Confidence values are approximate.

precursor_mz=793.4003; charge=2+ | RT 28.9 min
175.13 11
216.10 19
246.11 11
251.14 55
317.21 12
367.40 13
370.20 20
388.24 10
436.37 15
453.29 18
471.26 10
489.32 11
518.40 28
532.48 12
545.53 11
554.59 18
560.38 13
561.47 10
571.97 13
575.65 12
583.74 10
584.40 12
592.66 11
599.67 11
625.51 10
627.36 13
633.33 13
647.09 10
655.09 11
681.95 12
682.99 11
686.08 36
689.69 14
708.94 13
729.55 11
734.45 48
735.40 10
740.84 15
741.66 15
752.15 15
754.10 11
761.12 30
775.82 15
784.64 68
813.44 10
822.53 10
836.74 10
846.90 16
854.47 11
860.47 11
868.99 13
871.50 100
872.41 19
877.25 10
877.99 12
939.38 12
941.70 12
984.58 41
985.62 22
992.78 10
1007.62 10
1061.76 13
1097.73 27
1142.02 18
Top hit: SQTATLLHTDSQQR (99%)
Modified residues: none
Formula: C64H108N22O25
Theoretical neutral mass: 1584.7856 Da
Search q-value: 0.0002
Peak assignments:
871.50: y7
784.64: precursor-H2O^2
734.45: y6
984.58: y8
686.08: y12^2
518.40: y4
1097.73: y9
985.62: y8 iso1
370.20: b4-H2O
872.41: y7 iso1
216.10: b2
436.37: y7^2
633.33: y5
584.40: b6-H2O
317.21: b3
175.13: y1
854.47: y7-NH3
489.32: b5
471.26: b5-H2O
735.40: y6 iso1
388.24: b4

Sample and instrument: Cleavage enzyme: trypsin. Acquired on Orbitrap Fusion with HCD. The fragment scans are low resolution (about ±0.5 m/z).